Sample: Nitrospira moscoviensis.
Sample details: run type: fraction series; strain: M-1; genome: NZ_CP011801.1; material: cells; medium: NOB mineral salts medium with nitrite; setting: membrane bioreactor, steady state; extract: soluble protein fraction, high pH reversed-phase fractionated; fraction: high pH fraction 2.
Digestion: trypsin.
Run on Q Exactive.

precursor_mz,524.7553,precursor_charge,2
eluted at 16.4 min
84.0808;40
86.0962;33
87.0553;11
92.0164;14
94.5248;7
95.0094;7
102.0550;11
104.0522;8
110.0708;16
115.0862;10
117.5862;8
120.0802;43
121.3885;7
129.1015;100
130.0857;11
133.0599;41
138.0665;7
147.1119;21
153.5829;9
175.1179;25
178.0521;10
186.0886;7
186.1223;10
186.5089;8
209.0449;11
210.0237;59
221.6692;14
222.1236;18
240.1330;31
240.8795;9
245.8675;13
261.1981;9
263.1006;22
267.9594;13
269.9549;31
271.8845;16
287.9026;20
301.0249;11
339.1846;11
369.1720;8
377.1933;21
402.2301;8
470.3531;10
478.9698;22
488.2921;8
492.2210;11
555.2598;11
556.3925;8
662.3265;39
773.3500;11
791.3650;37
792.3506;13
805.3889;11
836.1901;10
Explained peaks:
- 84.0808: imm. K-NH3
- 86.0962: imm. L/I
- 102.0550: a1
- 104.0522: imm. M
- 175.1179: y1
- 240.1330: b2-H2O
- 369.1720: b3-H2O
- 377.1933: y3
- 492.2210: y4
- 662.3265: y6
- 773.3500: y7-H2O
- 791.3650: y7
Proposed sequence: EKEGLDAMR
Estimated confidence: firm, 99%
Alternative assignments: nothing close
Modifications: none; Monoisotopic mass: 1047.5019 Da; Error: -5.6 ppm; Intensity explained: 28%; Bonds covered: 5 of 8; Taxon: Nitrospira moscoviensis; Neutral mass: 1047.496 Da